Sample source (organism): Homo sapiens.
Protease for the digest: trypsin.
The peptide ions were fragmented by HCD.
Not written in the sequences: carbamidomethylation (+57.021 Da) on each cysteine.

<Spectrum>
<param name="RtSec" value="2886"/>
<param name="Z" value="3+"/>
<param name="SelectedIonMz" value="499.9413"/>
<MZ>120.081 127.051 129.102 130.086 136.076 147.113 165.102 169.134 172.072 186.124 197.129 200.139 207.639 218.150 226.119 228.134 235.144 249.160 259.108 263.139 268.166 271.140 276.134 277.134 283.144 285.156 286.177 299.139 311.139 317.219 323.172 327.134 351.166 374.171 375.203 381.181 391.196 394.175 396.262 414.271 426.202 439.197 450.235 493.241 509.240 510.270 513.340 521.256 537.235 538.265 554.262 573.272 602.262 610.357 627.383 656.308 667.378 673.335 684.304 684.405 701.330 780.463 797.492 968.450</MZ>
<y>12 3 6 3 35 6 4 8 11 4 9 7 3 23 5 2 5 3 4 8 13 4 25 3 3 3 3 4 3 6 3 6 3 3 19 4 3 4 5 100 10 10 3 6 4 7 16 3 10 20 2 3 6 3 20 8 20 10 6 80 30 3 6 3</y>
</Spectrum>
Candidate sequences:
* FQVYYLGNVPVAK - 99%
Theoretical neutral mass: 1496.8028 Da | Bond coverage: 11 of 12 | Neutral mass: 1496.802 Da
Peak labels: 120.081 is immonium F, 129.102 is y_1-H2O, 130.086 is y_1-NH3, 136.076 is immonium Y, 147.113 is y_1, 169.134 is internal-VP-CO, 172.072 is internal-GN, 197.129 is internal-VP, 200.139 is y_2-H2O, 207.639 is y_4++, 218.150 is y_2, 228.134 is internal-QV, 235.144 is internal-VY-CO, 259.108 is b_2-NH3, 263.139 is internal-VY, 268.166 is internal-PVA, 271.140 is internal-GNV, 276.134 is b_2, 285.156 is internal-LGN, 299.139 is internal-YY-CO, 317.219 is y_3, 327.134 is internal-YY, 375.203 is b_3, 391.196 is internal-QVY, 396.262 is y_4-H2O, 414.271 is y_4, 426.202 is internal-VYY, 510.270 is a_4, 513.340 is y_5, 538.265 is b_4, 554.262 is internal-QVYY, 610.357 is y_6-NH3, 627.383 is y_6, 667.378 is y_7-NH3, 673.335 is a_5, 684.304 is b_5-NH3, 684.405 is y_7, 701.330 is b_5, 780.463 is y_8-NH3, 797.492 is y_8, 968.450 is b_8-NH3